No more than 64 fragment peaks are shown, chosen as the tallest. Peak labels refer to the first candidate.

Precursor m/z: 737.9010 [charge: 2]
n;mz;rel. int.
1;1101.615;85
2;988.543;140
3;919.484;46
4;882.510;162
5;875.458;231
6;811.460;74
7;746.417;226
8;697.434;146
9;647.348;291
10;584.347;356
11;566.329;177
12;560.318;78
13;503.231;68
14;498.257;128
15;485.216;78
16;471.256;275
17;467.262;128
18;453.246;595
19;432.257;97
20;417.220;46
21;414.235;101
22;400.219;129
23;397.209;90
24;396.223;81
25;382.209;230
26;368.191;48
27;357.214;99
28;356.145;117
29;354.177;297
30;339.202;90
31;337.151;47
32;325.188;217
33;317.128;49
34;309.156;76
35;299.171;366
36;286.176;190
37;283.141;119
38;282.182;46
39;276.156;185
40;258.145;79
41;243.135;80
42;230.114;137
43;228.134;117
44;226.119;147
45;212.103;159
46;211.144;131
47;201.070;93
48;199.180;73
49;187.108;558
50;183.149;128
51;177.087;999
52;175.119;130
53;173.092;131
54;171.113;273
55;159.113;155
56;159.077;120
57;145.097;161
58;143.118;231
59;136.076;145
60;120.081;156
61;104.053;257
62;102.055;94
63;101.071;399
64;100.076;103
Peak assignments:
immonium Q	101.071
immonium M	104.053
a2	143.118
TA-CO internal	145.097
y2-H2O	159.077
SV-CO internal	159.113
b2	171.113
TA internal	173.092
y2	177.087
SV internal	187.108
QT-H2O internal	212.103
VQ internal	228.134
QT internal	230.114
y3-H2O	258.145
y3	276.156
TAI internal	286.176
b3	299.171
GGAM internal	317.128
y4-H2O	357.214
b4-H2O	382.209
b4	400.219
QTAI internal	414.235
MSVV internal	417.220
b5-H2O	453.246
b5	471.256
b6-H2O	566.329
b6	584.347
b10	882.510
Hits:
* AVQTAILGGAMSVVSA (99%)
Modifications: none | Chemical formula: C63H111N17O21S | Theoretical neutral mass: 1473.7861 Da | Mass error: +0.9 ppm | Explained intensity: 61% | Bonds covered: 8 of 15 | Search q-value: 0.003 | Taxon: Homo sapiens

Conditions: Sample organism: Homo sapiens. Sample details: strain: HEK293T; material: cell lysate; genotype: transient expression of GFP-TLNRD1; treatment: GFP-TLNRD1 bait; medium: DMEM with 10% fetal bovine serum; extract: GFP-Trap pulldown. Digestion was done with trypsin. Fragmentation by HCD; spectra measured on Orbitrap Fusion Lumos.